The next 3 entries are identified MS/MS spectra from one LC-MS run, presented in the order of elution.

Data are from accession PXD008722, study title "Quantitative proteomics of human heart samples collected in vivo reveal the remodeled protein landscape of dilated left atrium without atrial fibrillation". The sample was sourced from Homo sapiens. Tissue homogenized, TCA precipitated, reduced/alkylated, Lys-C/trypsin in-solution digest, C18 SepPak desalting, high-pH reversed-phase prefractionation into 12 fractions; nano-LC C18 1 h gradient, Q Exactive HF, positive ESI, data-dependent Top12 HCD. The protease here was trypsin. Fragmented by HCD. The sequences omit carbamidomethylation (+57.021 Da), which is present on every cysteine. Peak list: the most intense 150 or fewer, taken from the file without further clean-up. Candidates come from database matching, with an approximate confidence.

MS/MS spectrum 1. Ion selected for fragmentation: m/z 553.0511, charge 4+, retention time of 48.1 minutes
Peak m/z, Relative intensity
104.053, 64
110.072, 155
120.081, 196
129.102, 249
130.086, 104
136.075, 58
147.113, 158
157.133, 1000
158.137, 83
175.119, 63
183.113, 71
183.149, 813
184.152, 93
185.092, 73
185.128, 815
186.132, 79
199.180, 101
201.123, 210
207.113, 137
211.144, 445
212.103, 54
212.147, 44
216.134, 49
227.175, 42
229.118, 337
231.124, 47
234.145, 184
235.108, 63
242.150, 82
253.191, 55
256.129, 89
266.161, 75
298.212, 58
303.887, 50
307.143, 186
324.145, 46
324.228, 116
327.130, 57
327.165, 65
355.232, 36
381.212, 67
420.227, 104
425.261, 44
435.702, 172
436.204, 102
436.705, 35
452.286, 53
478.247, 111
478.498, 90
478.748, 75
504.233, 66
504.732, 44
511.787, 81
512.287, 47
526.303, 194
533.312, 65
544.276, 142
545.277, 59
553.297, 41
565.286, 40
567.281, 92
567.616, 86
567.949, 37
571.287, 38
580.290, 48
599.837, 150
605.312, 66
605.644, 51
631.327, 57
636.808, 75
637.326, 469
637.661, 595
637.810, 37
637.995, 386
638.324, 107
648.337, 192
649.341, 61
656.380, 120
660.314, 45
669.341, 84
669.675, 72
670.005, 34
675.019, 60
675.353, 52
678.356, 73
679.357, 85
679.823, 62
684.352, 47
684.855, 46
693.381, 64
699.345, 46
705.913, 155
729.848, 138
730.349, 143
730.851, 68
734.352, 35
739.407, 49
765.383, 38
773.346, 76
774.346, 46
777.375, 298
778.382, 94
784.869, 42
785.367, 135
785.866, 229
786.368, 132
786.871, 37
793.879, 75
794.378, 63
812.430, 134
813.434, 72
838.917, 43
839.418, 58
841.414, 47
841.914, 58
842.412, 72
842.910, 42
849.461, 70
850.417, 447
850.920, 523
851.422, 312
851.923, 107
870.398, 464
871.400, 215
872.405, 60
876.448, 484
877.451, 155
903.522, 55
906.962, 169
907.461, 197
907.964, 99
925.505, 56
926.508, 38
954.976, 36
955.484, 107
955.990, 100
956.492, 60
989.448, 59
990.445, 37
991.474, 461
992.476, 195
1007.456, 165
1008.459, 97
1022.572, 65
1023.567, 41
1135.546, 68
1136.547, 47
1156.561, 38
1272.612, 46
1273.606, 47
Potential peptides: {"ALLPILQWHKHPNDYFSK via the M+2 peak": "99%"}
Elemental formula: C106H155N27O25; Intensity explained: 69%; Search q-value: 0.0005; Stretches of unproven order: A1-L2, N13-D14
What each peak is: 110.072 (Imm-H) | 120.081 (Imm-F) | 129.102 (y1-H2O) | 130.086 (y1-NH3) | 136.075 (Imm-Y) | 147.113 (y1) | 157.133 (a2) | 158.137 (a2 iso1) | 183.149 (internal-LP-CO) | 184.152 (internal-LP-CO iso1) | 185.128 (b2) | 186.132 (b2 iso1) | 199.180 (internal-LL-CO) | 207.113 (internal-FS-CO) | 211.144 (internal-LP) | 212.103 (internal-PN) | 212.147 (internal-LP iso1) | 216.134 (y2-H2O) | 227.175 (internal-LL) | 234.145 (y2) | 235.108 (internal-FS) | 242.150 (internal-LQ) | 266.161 (internal-HK) | 298.212 (b3) | 324.145 (internal-WH) | 324.228 (internal-LLP) | 327.130 (internal-PND) | 355.232 (internal-ILQ) | 381.212 (y3) | 435.702 (y7^2+) | 436.204 (y7^2+ iso1) | 436.705 (y7^2+ iso2) | 452.286 (internal-PILQ) | 478.247 (y15^4+) | 478.498 (y15^4+ iso1) | 478.748 (y15^4+ iso2) | 504.233 (y8^2+) | 504.732 (y8^2+ iso1) | 544.276 (y4) | 545.277 (y4 iso1) | 565.286 (internal-LQWH) | 567.281 (y13^3+) | 567.616 (y13^3+ iso1) | 567.949 (y13^3+ iso2) | 636.808 (y10^2+) | 637.326 (y15^3+) | 637.661 (y15^3+ iso1) | 637.995 (y15^3+ iso2) | 638.324 (y15^3+ iso3) | 675.019 (y16^3+) | 675.353 (y16^3+ iso1) | 729.848 (y11^2+) | 730.349 (y11^2+ iso1) | 730.851 (y11^2+ iso2) | 773.346 (y6) | 774.346 (y6 iso1) | 784.869 (y12-H2O^2+) | 785.367 (y12-NH3^2+) | 785.866 (y12-NH3^2+ iso1) | 786.368 (y12-NH3^2+ iso2) | 786.871 (y12-NH3^2+ iso3) | 793.879 (y12^2+) | 794.378 (y12^2+ iso1) | 841.414 (y13-H2O^2+) | 841.914 (y13-H2O^2+ iso1) | 842.412 (y13-H2O^2+ iso2) | 842.910 (y13-H2O^2+ iso3) | 850.417 (y13^2+) | 850.920 (y13^2+ iso1) | 851.422 (y13^2+ iso2) | 851.923 (y13^2+ iso3) | 870.398 (y7) | 871.400 (y7 iso1) | 872.405 (y7 iso2) | 906.962 (y14^2+) | 907.461 (y14^2+ iso1) | 907.964 (y14^2+ iso2) | 955.484 (y15^2+) | 955.990 (y15^2+ iso1) | 956.492 (y15^2+ iso2) | 989.448 (y8-H2O) | 990.445 (y8-H2O iso1) | 1007.456 (y8) | 1008.459 (y8 iso1) | 1135.546 (y9) | 1136.547 (y9 iso1) | 1272.612 (y10) | 1273.606 (y10 iso1)

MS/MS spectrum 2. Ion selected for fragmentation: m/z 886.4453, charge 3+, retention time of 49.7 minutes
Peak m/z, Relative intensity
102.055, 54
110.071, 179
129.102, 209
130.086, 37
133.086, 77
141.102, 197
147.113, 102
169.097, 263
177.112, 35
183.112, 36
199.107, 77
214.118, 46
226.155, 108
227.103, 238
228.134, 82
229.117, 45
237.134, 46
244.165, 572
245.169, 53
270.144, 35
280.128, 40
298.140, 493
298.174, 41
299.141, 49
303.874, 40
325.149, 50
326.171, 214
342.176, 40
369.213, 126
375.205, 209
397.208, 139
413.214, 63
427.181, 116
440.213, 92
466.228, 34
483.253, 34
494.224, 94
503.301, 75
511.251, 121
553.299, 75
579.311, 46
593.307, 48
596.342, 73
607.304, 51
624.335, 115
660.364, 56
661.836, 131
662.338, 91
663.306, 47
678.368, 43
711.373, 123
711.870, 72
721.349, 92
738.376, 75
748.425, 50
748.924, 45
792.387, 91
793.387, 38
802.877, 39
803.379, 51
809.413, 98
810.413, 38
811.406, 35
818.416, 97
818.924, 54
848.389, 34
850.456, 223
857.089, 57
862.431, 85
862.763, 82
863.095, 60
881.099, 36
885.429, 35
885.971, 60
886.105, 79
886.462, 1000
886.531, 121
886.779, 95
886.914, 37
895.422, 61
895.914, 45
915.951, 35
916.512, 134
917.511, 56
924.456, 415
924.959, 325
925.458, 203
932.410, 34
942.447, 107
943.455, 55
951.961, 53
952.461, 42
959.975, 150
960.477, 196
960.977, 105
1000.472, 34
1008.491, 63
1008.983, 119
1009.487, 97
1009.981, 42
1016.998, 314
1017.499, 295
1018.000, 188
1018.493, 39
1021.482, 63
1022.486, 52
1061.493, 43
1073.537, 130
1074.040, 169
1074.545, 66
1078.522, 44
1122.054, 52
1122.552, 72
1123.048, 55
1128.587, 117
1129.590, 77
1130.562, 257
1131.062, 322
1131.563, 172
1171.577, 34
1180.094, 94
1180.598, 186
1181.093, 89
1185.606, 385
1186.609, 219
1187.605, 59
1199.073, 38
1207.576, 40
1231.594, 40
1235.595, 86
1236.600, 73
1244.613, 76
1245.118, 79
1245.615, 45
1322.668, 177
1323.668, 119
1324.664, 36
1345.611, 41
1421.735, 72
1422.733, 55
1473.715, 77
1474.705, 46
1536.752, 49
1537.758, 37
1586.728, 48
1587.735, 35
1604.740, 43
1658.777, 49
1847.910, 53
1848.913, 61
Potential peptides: {"APEVNLNAPDVDVHGPDWNLKMPK via the M+1 peak": "99%"}
Elemental formula: C118H182N32O36S; Intensity explained: 76%; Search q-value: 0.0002; Stretches of unproven order: P9-D10, P16-D17, W18-L20
What each peak is: 102.055 (Imm-E) | 110.071 (Imm-H) | 129.102 (y1-H2O) | 130.086 (y1-NH3) | 141.102 (a2) | 147.113 (y1) | 169.097 (b2) | 199.107 (internal-PE-CO) | 214.118 (internal-VN) | 226.155 (y2-H2O) | 227.103 (internal-PE) | 228.134 (internal-NL) | 229.117 (internal-EV) | 237.134 (internal-VH) | 244.165 (y2) | 245.169 (y2 iso1) | 270.144 (a3) | 280.128 (b3-H2O) | 298.140 (b3) | 299.141 (b3 iso1) | 326.171 (internal-PEV) | 342.176 (internal-NLN) | 369.213 (a4) | 375.205 (y3) | 397.208 (b4) | 413.214 (internal-NLNA) | 427.181 (internal-PDVD) | 440.213 (internal-PEVN) | 483.253 (a5) | 494.224 (b5-NH3) | 503.301 (y4) | 511.251 (b5) | 553.299 (internal-PEVNL) | 593.307 (y10^2+) | 596.342 (a6) | 607.304 (b6-NH3) | 624.335 (b6) | 661.836 (y11^2+) | 662.338 (y11^2+ iso1) | 663.306 (internal-PDVDVH) | 711.373 (y12^2+) | 711.870 (y12^2+ iso1) | 721.349 (b7-NH3) | 738.376 (b7) | 792.387 (b8-NH3) | 793.387 (b8-NH3 iso1) | 809.413 (b8) | 810.413 (b8 iso1) | 818.416 (y14^2+) | 818.924 (y14^2+ iso1) | 862.431 (y23^3+) | 862.763 (y23^3+ iso1) | 863.095 (y23^3+ iso2) | 886.105 (parent^3+) | 915.951 (y16-NH3^2+) | 916.512 (y7) | 917.511 (y7 iso1) | 924.456 (y16^2+) | 924.959 (y16^2+ iso1) | 925.458 (y16^2+ iso2) | 959.975 (y17^2+) | 960.477 (y17^2+ iso1) | 960.977 (y17^2+ iso2) | 1008.491 (y18-NH3^2+) | 1016.998 (y18^2+) | 1017.499 (y18^2+ iso1) | 1018.000 (y18^2+ iso2) | 1018.493 (y18^2+ iso3) | 1073.537 (y19^2+) | 1074.040 (y19^2+ iso1) | 1074.545 (y19^2+ iso2) | 1122.054 (y20-NH3^2+) | 1122.552 (y20-NH3^2+ iso1) | 1123.048 (y20-NH3^2+ iso2) | 1128.587 (y9) | 1129.590 (y9 iso1) | 1130.562 (y20^2+) | 1131.062 (y20^2+ iso1) | 1131.563 (y20^2+ iso2) | 1171.577 (y21-NH3^2+) | 1180.094 (y21^2+) | 1180.598 (y21^2+ iso1) | 1181.093 (y21^2+ iso2) | 1185.606 (y10) | 1186.609 (y10 iso1) | 1187.605 (y10 iso2) | 1235.595 (b12) | 1236.600 (b12 iso1) | 1244.613 (y22^2+) | 1245.118 (y22^2+ iso1) | 1245.615 (y22^2+ iso2) | 1322.668 (y11) | 1323.668 (y11 iso1) | 1324.664 (y11 iso2) | 1421.735 (y12) | 1422.733 (y12 iso1) | 1536.752 (y13) | 1537.758 (y13 iso1) | 1847.910 (y16) | 1848.913 (y16 iso1)

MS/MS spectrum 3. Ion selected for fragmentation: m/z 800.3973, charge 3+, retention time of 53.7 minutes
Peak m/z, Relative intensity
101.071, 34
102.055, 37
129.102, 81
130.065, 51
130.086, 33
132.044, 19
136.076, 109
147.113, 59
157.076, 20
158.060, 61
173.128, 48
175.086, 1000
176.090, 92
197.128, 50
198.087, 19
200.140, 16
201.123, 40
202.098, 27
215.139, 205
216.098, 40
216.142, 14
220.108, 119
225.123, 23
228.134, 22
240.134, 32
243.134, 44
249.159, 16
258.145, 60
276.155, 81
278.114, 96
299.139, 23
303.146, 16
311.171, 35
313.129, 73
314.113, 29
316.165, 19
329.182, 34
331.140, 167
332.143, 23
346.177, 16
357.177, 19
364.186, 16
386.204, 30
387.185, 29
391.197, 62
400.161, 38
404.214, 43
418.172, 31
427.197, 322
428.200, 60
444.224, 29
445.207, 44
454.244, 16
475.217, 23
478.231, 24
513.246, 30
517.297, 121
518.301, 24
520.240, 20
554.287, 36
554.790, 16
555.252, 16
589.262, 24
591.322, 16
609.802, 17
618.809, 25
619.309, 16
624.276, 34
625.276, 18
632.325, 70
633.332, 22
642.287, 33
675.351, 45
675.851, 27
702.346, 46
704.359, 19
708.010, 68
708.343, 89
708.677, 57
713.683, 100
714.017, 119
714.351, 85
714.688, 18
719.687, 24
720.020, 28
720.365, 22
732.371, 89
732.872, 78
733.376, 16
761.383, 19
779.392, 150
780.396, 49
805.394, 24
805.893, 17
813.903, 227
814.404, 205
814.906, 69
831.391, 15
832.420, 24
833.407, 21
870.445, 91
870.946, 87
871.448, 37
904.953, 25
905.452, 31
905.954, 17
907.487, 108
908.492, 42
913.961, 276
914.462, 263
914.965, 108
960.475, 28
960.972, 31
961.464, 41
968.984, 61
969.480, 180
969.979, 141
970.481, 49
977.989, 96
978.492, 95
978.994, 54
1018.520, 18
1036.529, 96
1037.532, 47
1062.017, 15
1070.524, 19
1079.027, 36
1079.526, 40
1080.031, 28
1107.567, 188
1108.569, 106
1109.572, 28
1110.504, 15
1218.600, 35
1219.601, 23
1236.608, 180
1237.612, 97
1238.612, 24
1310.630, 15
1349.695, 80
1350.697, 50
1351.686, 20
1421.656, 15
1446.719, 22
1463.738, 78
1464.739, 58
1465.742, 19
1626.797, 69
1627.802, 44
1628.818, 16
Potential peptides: {"ELW(ox)QSIYNLEAEKFDLQEK": "90%"}
Elemental formula: C109H163N25O36; Precursor error: +0.3 ppm; Intensity explained: 72%; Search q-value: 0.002; Stretches of unproven order: E1-L2
What each peak is: 101.071 (Imm-Q) | 102.055 (a1) | 129.102 (y1-H2O) | 130.086 (y1-NH3) | 136.076 (Imm-Y) | 147.113 (y1) | 173.128 (internal-SI-CO) | 198.087 (internal-QS-H2O) | 200.140 (internal-NL-CO) | 201.123 (internal-SI) | 215.139 (a2) | 216.098 (internal-QS) | 216.142 (a2 iso1) | 225.123 (b2-H2O) | 228.134 (internal-NL) | 243.134 (b2) | 258.145 (y2-H2O) | 276.155 (y2) | 278.114 (internal-YN) | 303.146 (internal-W(ox)Q-CO) | 311.171 (internal-QSI-H2O) | 316.165 (internal-LW(ox)) | 329.182 (internal-QSI) | 331.140 (internal-W(ox)Q) | 332.143 (internal-W(ox)Q iso1) | 346.177 (internal-SIY-H2O) | 357.177 (internal-NLE) | 364.186 (internal-SIY) | 386.204 (y3-H2O) | 387.185 (y3-NH3) | 391.197 (internal-IYN) | 400.161 (internal-W(ox)QS-H2O) | 404.214 (y3) | 418.172 (internal-W(ox)QS) | 427.197 (b3-H2O) | 428.200 (b3-H2O iso1) | 444.224 (internal-LW(ox)Q) | 445.207 (b3) | 454.244 (y7^2+) | 478.231 (internal-SIYN) | 517.297 (y4) | 518.301 (y4 iso1) | 520.240 (internal-YNLE) | 554.287 (y9^2+) | 554.790 (y9^2+ iso1) | 555.252 (b4-H2O) | 609.802 (y10-H2O^2+) | 618.809 (y10^2+) | 619.309 (y10^2+ iso1) | 632.325 (y5) | 633.332 (y5 iso1) | 642.287 (b5-H2O) | 675.351 (y11^2+) | 675.851 (y11^2+ iso1) | 719.687 (y17^3+) | 720.020 (y17^3+ iso1) | 732.371 (y12^2+) | 732.872 (y12^2+ iso1) | 733.376 (y12^2+ iso2) | 761.383 (y6-H2O) | 779.392 (y6) | 780.396 (y6 iso1) | 805.394 (y13-NH3^2+) | 805.893 (y13-NH3^2+ iso1) | 813.903 (y13^2+) | 814.404 (y13^2+ iso1) | 814.906 (y13^2+ iso2) | 870.445 (y14^2+) | 870.946 (y14^2+ iso1) | 871.448 (y14^2+ iso2) | 904.953 (y15-H2O^2+) | 905.452 (y15-NH3^2+) | 905.954 (y15-NH3^2+ iso1) | 907.487 (y7) | 908.492 (y7 iso1) | 913.961 (y15^2+) | 914.462 (y15^2+ iso1) | 914.965 (y15^2+ iso2) | 968.984 (y16-H2O^2+) | 969.480 (y16-NH3^2+) | 969.979 (y16-NH3^2+ iso1) | 970.481 (y16-NH3^2+ iso2) | 977.989 (y16^2+) | 978.492 (y16^2+ iso1) | 978.994 (y16^2+ iso2) | 1018.520 (y8-H2O) | 1036.529 (y8) | 1037.532 (y8 iso1) | 1070.524 (y17-NH3^2+) | 1079.027 (y17^2+) | 1079.526 (y17^2+ iso1) | 1080.031 (y17^2+ iso2) | 1107.567 (y9) | 1108.569 (y9 iso1) | 1109.572 (y9 iso2) | 1218.600 (y10-H2O) | 1219.601 (y10-H2O iso1) | 1236.608 (y10) | 1237.612 (y10 iso1) | 1238.612 (y10 iso2) | 1349.695 (y11) | 1350.697 (y11 iso1) | 1446.719 (y12-NH3) | 1463.738 (y12) | 1464.739 (y12 iso1) | 1465.742 (y12 iso2) | 1626.797 (y13) | 1627.802 (y13 iso1) | 1628.818 (y13 iso2)